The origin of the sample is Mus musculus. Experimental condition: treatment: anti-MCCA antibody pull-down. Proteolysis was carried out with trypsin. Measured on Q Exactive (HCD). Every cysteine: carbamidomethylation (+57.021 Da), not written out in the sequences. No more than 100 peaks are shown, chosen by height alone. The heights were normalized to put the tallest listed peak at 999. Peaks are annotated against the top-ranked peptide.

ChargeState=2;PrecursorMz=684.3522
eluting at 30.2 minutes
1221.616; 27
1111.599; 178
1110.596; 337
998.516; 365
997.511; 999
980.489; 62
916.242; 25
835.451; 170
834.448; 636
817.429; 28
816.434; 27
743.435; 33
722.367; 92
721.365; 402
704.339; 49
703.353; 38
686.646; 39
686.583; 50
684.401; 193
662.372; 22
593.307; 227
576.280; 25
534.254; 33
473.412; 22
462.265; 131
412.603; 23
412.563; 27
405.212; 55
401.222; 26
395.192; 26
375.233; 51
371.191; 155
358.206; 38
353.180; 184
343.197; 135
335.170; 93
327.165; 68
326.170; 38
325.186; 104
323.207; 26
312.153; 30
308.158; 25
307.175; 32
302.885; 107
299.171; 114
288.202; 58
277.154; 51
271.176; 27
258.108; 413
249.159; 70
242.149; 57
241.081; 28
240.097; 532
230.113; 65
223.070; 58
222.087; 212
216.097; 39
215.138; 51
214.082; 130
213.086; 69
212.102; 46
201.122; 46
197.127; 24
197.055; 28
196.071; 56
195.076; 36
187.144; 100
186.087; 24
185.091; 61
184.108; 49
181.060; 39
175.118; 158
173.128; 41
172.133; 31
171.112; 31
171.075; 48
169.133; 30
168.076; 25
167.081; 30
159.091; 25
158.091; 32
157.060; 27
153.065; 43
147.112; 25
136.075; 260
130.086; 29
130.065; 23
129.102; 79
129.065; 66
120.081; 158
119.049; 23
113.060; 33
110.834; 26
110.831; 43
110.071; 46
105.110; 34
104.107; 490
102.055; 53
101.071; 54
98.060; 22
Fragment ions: 175.118 (y(1)) | 288.202 (y(2)) | 375.233 (y(3)) | 462.265 (y(4)) | 593.307 (y(5)) | 721.365 (y(6)) | 834.448 (y(7)) | 997.511 (y(8)) | 1110.596 (y(9)) | 157.060 (b(1)) | 258.108 (b(2)) | 371.191 (b(3)) | 534.254 (b(4)) | 158.091 (y(1)-17) | 271.176 (y(2)-17) | 358.206 (y(3)-17) | 576.280 (y(5)-17) | 703.353 (y(6)-18) | 704.339 (y(6)-17) | 816.434 (y(7)-18) | 817.429 (y(7)-17) | 980.489 (y(8)-17) | 240.097 (b(2)-18) | 241.081 (b(2)-17) | 353.180 (b(3)-18) | 129.065 (a(1)) | 230.113 (a(2)) | 343.197 (a(3)) | 173.128 (int. SL-28) | 187.144 (int. TL-28) | 197.127 (int. TL-18) | 201.122 (int. SL) | 215.138 (int. TL) | 242.149 (int. LQ) | 249.159 (int. LY-28) | 277.154 (int. LY) | 405.212 (int. YLQ) | 101.071 (Imm-Q) | 136.075 (Imm-Y) | 722.367 (y(6) iso1) | 835.451 (y(7) iso1) | 998.516 (y(8) iso1) | 1111.599 (y(9) iso1)
Proposed peptides:
1. (+42.01)-NTLYLQMSSLR - 90%
Modified residues: acetylation on the N-terminus; Precursor error: -1.2 ppm; Matched intensity: 66%; Cleavages seen: 10 of 10; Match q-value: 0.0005; Neutral mass: 1366.690 Da; Order not fixed by the main ion series: none